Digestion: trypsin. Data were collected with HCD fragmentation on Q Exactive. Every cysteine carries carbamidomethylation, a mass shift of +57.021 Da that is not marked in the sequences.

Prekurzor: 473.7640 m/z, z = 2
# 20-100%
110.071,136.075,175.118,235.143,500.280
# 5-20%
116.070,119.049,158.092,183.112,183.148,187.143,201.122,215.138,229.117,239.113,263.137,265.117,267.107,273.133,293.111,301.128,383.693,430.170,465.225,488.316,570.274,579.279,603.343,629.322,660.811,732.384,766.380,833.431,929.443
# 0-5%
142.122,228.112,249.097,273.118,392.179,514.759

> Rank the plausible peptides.
ITEDLISR
Chance of being right: 95%

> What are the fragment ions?
y1 (175.118) | a2 (187.143) | y6 (732.384) | y7 (833.431) | y4 (488.316) | y1-17 (158.092) | y5 (603.343) | b2 (215.138)
Probably mixed in: VYEVYHEPIDR (3+, m/z 473.90): b2 (263.137) | b3 (392.179) | y4 (500.280) | y5 (629.322) | y6 (766.380) | y7 (929.443)